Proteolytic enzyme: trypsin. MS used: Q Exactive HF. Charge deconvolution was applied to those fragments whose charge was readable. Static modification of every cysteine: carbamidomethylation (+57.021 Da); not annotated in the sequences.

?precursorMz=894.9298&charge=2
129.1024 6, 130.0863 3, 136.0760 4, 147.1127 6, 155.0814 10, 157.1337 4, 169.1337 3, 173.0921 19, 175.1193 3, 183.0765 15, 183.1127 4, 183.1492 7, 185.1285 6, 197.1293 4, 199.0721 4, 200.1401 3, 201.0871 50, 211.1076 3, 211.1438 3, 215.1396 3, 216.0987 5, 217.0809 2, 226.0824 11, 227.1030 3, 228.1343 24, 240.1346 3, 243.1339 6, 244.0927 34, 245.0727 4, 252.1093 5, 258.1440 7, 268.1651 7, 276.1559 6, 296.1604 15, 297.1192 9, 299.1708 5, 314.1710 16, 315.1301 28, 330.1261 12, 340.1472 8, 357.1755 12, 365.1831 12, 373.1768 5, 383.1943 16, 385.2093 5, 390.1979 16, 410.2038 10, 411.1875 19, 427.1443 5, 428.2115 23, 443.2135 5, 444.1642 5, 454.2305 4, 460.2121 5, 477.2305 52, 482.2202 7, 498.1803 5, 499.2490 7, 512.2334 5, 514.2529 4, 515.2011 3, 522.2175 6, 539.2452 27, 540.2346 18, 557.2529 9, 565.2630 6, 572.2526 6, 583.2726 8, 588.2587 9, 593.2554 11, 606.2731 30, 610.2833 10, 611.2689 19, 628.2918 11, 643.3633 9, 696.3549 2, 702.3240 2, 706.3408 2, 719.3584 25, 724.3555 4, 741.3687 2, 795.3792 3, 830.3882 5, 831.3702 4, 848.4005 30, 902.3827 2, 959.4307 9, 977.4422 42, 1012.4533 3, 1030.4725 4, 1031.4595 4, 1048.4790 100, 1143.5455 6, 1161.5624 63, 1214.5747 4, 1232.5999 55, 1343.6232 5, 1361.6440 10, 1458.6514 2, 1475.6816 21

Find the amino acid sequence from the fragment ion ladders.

A precursor at m/z 894.9298 with charge 2+ means a neutral mass of 1787.845 Da.

Beginning at water plus a proton (19.018), read the y ions from the C-terminus:
y1 147.1127: +128.0949 = K
y2 276.1559: +129.0432 = E
y3 390.1979: +114.0420 = N
y4 477.2305: +87.0326 = S
y5 606.2731: +129.0426 = E
y6 719.3584: +113.0853 = L/I
y7 848.4005: +129.0421 = E
y8 977.4422: +129.0417 = E
y9 1048.4790: +71.0368 = A
y10 1161.5624: +113.0834 = L/I
y11 1232.5999: +71.0375 = A
y12 1361.6440: +129.0441 = E
y13 1475.6816: +114.0376 = N
Step from the final y ion to the whole peptide (MH+): 313.17 = a gap (residues unknown)

From a start of one proton (1.007), the b ions read from the N-terminal end:
b2 201.0871: +200.0798 = a gap that could be A + E
b3 314.1710: +113.0839 = L/I
b4 428.2115: +114.0405 = N
b5 557.2529: +129.0414 = E
b6 628.2918: +71.0389 = A

These steps get as far as (200.0798 Da)LNEALAEELESNEK, leaving the gaps open. L = Leu or Ile.

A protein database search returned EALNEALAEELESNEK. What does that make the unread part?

200.0798: EA, 200.080 by calculation
Total: 1787.843 Da calculated, 1787.845 Da from the precursor.

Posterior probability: 99%
Assigned peaks: 147.1127 (y1+ +K), 276.1559 (y2+ +E), 390.1979 (y3+ +N), 477.2305 (y4+ +S), 606.2731 (y5+ +E), 719.3584 (y6+ +L), 848.4005 (y7+ +E), 977.4422 (y8+ +E), 1048.4790 (y9+ +A), 1161.5624 (y10+ +L), 1232.5999 (y11+ +A), 1361.6440 (y12+ +E), 1475.6816 (y13+ +N), 201.0871 (b2+ +EA), 314.1710 (b3+ +L), 428.2115 (b4+ +N), 557.2529 (b5+ +E), 628.2918 (b6+ +A), 129.1024 (y1-H2O+), 130.0863 (y1-NH3+), 258.1440 (y2-H2O+), 588.2587 (y5-H2O+), 702.3240 (y6-NH3+), 830.3882 (y7-H2O+), 831.3702 (y7-NH3+), 959.4307 (y8-H2O+), 1030.4725 (y9-H2O+), 1031.4595 (y9-NH3+), 1143.5455 (y10-H2O+), 1343.6232 (y12-H2O+), 1458.6514 (y13-NH3+), 183.0765 (b2-H2O+), 296.1604 (b3-H2O+), 410.2038 (b4-H2O+), 411.1875 (b4-NH3+), 539.2452 (b5-H2O+), 540.2346 (b5-NH3+), 610.2833 (b6-H2O+), 611.2689 (b6-NH3+), 724.3555 (b7-NH3+), 173.0921 (a2+), 157.1337 (int(AL-CO)), 185.1285 (int(AL)), 199.0721 (int(ES-H2O)), 200.1401 (int(LN-CO)), 215.1396 (int(EL-CO)), 216.0987 (int(NE-CO)), 217.0809 (int(ES)), 226.0824 (int(NE-H2O)), 228.1343 (int(LN)), 243.1339 (int(EL)), 244.0927 (int(NE)), 297.1192 (int(NEA-H2O)), 299.1708 (int(ALN)), 315.1301 (int(NEA)), 357.1755 (int(LNE)), 385.2093 (int(EALA)), 443.2135 (int(LAEE))